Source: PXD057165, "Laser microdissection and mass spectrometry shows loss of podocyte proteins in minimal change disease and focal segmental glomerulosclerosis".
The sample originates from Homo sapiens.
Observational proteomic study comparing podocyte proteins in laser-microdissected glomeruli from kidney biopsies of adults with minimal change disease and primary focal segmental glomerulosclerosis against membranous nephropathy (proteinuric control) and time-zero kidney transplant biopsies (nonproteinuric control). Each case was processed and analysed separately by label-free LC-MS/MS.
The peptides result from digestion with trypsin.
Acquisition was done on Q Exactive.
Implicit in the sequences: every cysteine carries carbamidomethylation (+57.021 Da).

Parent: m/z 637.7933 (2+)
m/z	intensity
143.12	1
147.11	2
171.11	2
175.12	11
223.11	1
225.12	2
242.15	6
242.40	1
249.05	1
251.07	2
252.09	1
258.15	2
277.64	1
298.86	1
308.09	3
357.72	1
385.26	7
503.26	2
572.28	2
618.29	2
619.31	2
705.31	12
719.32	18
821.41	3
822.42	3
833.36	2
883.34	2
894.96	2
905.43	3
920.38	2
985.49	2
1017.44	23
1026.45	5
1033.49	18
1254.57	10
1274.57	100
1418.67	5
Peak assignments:
y1	175.12
y6	719.32
y7	833.36
y8	920.38
y9	1017.44
b2	171.11
b3	258.15
a2	143.12
p	1274.57
Peptide matches:
* GLSPSNPEGCTR | almost certain
Modified residues: only the fixed ones | Calculated mass: 1273.5721 Da | Precursor error: -0.0 ppm | Matched intensity: 61% | Backbone bonds with an ion: 6 of 11 | From protein: Laminin subunit alpha-5 (LAMA5, O15230) | Protein positions: 764-775 | Protein's organism: Homo sapiens | Observed mass: 1273.572 Da | Order not fixed by the main ion series: G1-L2, P7-T11